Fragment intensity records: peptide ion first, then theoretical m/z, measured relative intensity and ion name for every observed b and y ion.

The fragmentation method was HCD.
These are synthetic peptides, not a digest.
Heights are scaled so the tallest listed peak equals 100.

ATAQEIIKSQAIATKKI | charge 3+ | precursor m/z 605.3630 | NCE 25
132.1019	8	y1
173.0921	32	b2
244.1292	2	b3
260.1969	14	y2
280.6920	2	y5++
337.2340	7	y6++
372.1878	11	b4
372.7525	5	y7++
388.2918	3	y3
436.7818	2	y8++
471.7664	2	b9++
480.2979	9	y9++
489.3395	9	y4
501.2303	10	b5
535.7957	7	b10++
544.3453	24	y10++
560.3766	27	y5
571.3142	11	b11++
600.8873	38	y11++
614.3144	10	b6
657.4294	47	y12++
663.3748	3	b13++
673.4607	14	y6
721.9507	85	y13++
727.3985	8	b7
744.4978	13	y7
785.9800	52	y14++
821.4985	100	y15++
841.9936	8	b16++
872.0223	8	y16++
942.5255	3	b9
959.5884	7	y9
1070.5841	3	b10
1141.6212	5	b11

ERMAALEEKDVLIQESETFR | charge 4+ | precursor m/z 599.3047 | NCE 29
175.1190	9	y1
320.1585	3	y5++
322.1874	9	y2
423.2350	31	y3
448.7090	7	y7++
488.2286	7	b4
529.7686	3	b9++
552.2776	29	y4
559.2657	18	b5
585.9697	2	b15+++
587.2820	29	b10++
636.8163	51	b11++
639.3097	82	y5
672.3497	31	b6
693.3583	100	b12++
749.9003	41	b13++
768.3522	87	y6
801.3923	21	b7
813.9296	10	b14++
896.4108	41	y7
930.4349	19	b8
1058.5299	7	b9
1173.5569	5	b10

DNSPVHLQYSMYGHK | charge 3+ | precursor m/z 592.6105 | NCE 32
147.1128	16	y1
230.0771	100	b2
252.6319	2	y4++
284.1717	26	y2
317.1092	12	b3
318.1521	4	y5++
341.1932	31	y3
361.6682	4	y6++
382.1903	4	b7++
443.1998	8	y7++
504.2565	51	y4
563.7711	2	y9++
571.2673	3	b10++
632.3006	94	y10++
635.2970	43	y5
681.8348	19	y11++
722.3290	82	y6
730.3612	89	y12++
763.3734	14	b7
773.8772	91	y13++
830.8987	2	y14++
885.3923	59	y7
891.4319	9	b8
1013.4509	39	y8
1126.5350	48	y9
1263.5939	24	y10

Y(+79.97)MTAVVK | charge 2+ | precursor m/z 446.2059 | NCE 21
147.1128	31	y1
246.1812	30	y2
324.6911	1	y6++
345.2496	12	y3
375.0774	18	b2
416.2867	22	y4
476.1251	11	b3
517.3344	100	y5
547.1622	7	b4
646.2307	15	b5
648.3749	12	y6
745.2990	7	b6

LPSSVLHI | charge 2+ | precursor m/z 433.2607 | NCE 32
132.1019	7	y1
211.1441	10	b2
269.1608	65	y2
298.1761	2	b3
367.7134	6	b7++
376.7187	100	y7++
382.2449	16	y3
481.3133	6	y4
484.2766	17	b5
568.3453	21	y5
655.3774	64	y6
734.4196	5	b7
752.4301	27	y7

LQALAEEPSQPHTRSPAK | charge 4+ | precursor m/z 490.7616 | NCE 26
147.1128	1	y1
242.1499	8	b2
313.1870	11	b3
402.5510	39	y11+++
426.2711	6	b4
447.2512	11	y8++
497.3082	8	b5
511.2805	3	y9++
554.7965	13	y10++
603.3229	100	y11++
626.3508	11	b6
667.8442	8	y12++
732.3655	5	y13++
755.3934	3	b7
767.8840	8	y14++
893.4952	6	y8

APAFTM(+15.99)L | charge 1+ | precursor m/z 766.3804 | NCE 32
169.0972	98	b2
240.1343	100	b3
279.1373	96	y2
380.1850	89	y3
387.2027	67	b4
488.2504	40	b5
527.2534	32	y4
635.2858	13	b6
695.3433	47	y6

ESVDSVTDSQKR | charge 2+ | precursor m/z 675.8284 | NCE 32
175.1190	14	y1
217.0819	17	b2
303.2139	4	y2
316.1503	3	b3
367.6932	5	y6++
417.2274	4	y7++
431.1772	4	b4
431.2725	3	y3
460.7434	14	y8++
567.7911	16	y10++
611.3071	9	y11++
633.3315	26	y5
734.3792	100	y6
833.4476	33	y7
920.4796	46	y8
1035.5065	58	y9
1134.5750	8	y10

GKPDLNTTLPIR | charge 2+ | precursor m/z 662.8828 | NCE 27
175.1190	3	y1
186.1237	23	b2
385.2558	11	y3
398.2034	2	b4
498.3398	4	y4
511.2875	2	b5
570.3246	100	y10++
599.3875	6	y5
634.3721	2	y11++
700.4352	7	y6
814.4781	11	y7
927.5622	8	y8
940.5098	2	b9
1042.5891	5	y9
1139.6418	38	y10

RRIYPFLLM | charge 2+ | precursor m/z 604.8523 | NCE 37
150.0583	20	y1
263.1424	29	y2
295.1821	7	b4++
313.2095	4	b2
343.7085	22	b5++
417.2427	100	b6++
473.7847	95	b7++
530.3267	39	b8++
589.3569	7	b4
833.4781	34	b6
946.5621	26	b7

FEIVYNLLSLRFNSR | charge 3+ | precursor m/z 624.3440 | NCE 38
175.1190	21	y1
262.1510	2	y2
277.1183	99	b2
376.1939	4	y3
390.2024	11	b3
440.2434	4	y7++
523.2623	10	y4
553.3275	10	y9++
610.3489	26	y10++
679.3634	1	y5
691.8806	100	y11++
741.4148	85	y12++
797.9568	86	y13++
879.4796	2	y7
992.5636	2	y8
1105.6477	1	y9
1219.6906	1	y10

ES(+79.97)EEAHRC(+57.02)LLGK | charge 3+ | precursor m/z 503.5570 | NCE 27
147.1128	24	y1
204.1343	34	y2
297.0482	4	b2
317.2183	16	y3
373.7207	37	y6++
430.3024	4	y4
442.2502	58	y7++
477.7687	100	y8++
542.2900	59	y9++
590.3331	8	y5
606.8113	34	y10++
681.7791	6	b11++
690.3105	13	y11++

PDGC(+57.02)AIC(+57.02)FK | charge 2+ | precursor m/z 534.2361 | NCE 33
147.1128	24	y1
213.0870	45	b2
270.1085	19	b3
294.1812	27	y2
430.1391	10	b4
454.2119	64	y3
501.1762	16	b5
567.2960	23	y4
614.2603	12	b6
638.3331	28	y5
774.2909	6	b7
798.3637	12	y6
855.3851	76	y7
970.4121	100	y8

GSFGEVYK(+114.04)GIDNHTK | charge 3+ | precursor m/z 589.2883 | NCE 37
145.0608	17	b2
147.1128	15	y1
248.1605	23	y2
292.1292	3	b3
349.1506	2	b4
385.2194	20	y3
392.7010	1	y7++
478.1932	1	b5
499.2623	34	y4
513.7700	19	y8++
595.3016	25	y9++
614.2892	38	y5
644.8359	8	y10++
709.3572	7	y11++
727.3734	14	y6
737.8679	5	y12++
784.3948	100	y7
1026.5327	24	y8
1189.5961	16	y9
1288.6644	4	y10